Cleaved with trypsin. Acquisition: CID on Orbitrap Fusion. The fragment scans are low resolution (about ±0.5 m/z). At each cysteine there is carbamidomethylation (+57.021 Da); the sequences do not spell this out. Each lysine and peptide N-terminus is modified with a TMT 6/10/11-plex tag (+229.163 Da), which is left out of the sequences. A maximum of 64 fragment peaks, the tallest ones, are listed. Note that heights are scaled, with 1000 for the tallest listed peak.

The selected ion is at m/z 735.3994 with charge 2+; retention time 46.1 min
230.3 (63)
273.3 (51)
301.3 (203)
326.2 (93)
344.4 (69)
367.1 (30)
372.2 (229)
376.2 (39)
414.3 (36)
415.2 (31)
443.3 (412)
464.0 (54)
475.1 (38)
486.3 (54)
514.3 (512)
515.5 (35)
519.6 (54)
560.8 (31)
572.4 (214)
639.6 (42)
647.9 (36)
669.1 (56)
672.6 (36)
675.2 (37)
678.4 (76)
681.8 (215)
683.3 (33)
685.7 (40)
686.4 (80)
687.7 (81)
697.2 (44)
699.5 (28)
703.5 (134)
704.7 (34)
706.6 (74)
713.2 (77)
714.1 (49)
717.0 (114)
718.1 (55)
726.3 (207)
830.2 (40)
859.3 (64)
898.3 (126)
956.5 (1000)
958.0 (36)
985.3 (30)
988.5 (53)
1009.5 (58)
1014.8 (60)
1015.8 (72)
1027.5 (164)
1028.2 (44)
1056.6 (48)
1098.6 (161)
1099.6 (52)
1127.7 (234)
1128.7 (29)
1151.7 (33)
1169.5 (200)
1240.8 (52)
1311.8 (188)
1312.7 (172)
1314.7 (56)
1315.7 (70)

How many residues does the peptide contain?
It contains 14 residues.

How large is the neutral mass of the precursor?
1468.784 Da, where the mass equals 2 times (m/z − 1.00728).

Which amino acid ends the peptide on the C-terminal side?
Arginine, written R.

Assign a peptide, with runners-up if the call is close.
1) AAAAPGTESAAPAR, probability 99%

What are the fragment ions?
273.3 a1
301.3 b1
326.2 y3-NH3
344.4 a2
372.2 b2
414.3 y4
443.3 b3
486.3 a4
514.3 b4
515.5 b4 iso1
572.4 y6
726.3 prec-H2O++
956.5 y10
1009.5 y11-H2O
1027.5 y11
1056.6 b10
1098.6 y12
1127.7 b11
1128.7 b11 iso1
1169.5 y13

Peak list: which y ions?
y4, y6, y10, y11, y12 and y13.

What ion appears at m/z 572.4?
You are looking at y6 at m/z 572.4, which corresponds to the last 6 residues (SAAPAR), charge 1+.

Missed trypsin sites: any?
None.